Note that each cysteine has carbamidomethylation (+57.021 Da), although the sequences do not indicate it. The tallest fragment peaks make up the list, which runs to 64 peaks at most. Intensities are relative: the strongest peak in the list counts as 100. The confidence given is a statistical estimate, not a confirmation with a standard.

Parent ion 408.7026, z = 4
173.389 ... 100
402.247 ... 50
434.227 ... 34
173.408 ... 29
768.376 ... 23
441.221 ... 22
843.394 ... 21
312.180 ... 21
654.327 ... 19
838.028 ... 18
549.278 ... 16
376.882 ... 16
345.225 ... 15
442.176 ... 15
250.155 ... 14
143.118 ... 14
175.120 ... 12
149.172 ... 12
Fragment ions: 175.120 y1; 312.180 y2; 434.227 y7++; 441.221 y3; 549.278 b5; 654.327 y5; 768.376 y6
Proposed peptides:
- GRFSTSEVNNVEHR [99%]
Mass error: +0.1 ppm; Explained intensity: 33%; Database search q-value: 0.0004; Protein match: NADH-quinone oxidoreductase (nqo3, A0A0D8FYQ4); Location: 267-280; Protein's organism: Ferrimicrobium acidiphilum; Measured neutral mass: 1630.781 Da; Order not shown by the fragments: G1-T5, S6-E7, N10-V11

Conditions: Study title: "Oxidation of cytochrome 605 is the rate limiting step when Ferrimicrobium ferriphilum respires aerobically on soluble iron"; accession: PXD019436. Biological source: Ferrimicrobium acidiphilum DSM 19497. Sample conditions: run type: fraction series; strain: DSM 19497; material: cells; fraction: basic reverse phase fraction 04. Peptides were generated by digestion with trypsin. Which instrument and fragmentation? Orbitrap Fusion and HCD.